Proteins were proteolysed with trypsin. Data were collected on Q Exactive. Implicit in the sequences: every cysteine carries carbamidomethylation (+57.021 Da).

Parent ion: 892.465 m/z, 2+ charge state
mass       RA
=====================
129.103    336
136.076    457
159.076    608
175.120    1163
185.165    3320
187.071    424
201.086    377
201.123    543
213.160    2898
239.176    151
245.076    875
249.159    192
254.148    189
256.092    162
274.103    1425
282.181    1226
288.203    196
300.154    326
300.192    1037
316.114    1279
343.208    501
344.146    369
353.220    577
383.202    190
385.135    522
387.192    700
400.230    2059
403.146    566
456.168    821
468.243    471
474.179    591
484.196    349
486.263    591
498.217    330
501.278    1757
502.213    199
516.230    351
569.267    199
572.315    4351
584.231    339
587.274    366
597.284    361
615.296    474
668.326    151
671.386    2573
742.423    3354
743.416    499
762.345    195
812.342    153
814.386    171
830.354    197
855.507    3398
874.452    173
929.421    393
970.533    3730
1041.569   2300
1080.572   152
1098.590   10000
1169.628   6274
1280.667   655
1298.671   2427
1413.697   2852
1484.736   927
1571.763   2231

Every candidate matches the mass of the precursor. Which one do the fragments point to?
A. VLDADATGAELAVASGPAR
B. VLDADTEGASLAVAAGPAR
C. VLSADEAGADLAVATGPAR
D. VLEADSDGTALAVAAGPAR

Option: C; peptide: VLSADEAGADLAVATGPAR. Matched b and y ions: 9 for A, 7 for B, 20 for C and 7 for D.

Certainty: almost certain
Annotation: {"internal SA": 159.076, "y1": 175.120, "a2": 185.165, "internal AD": 187.071, "internal EA": 201.086, "internal LS": 201.123, "b2": 213.160, "internal DE": 245.076, "internal SAD-H2O": 256.092, "internal SAD": 274.103, "b3-H2O": 282.181, "internal ADL": 300.154, "b3": 300.192, "internal ADE": 316.114, "y3": 343.208, "b4-H2O": 353.220, "y4-NH3": 383.202, "y4": 400.230, "internal SADE": 403.146, "b5-H2O": 468.243, "y5": 501.278, "y6": 572.315, "b6-H2O": 597.284, "b6": 615.296, "b7-H2O": 668.326, "y7": 671.386, "y8": 742.423, "y9": 855.507, "b10": 929.421, "y10": 970.533, "y11": 1041.569, "y12-H2O": 1080.572, "y12": 1098.590, "y13": 1169.628, "y14-H2O": 1280.667, "y14": 1298.671, "y15": 1413.697, "y16": 1484.736, "y17": 1571.763}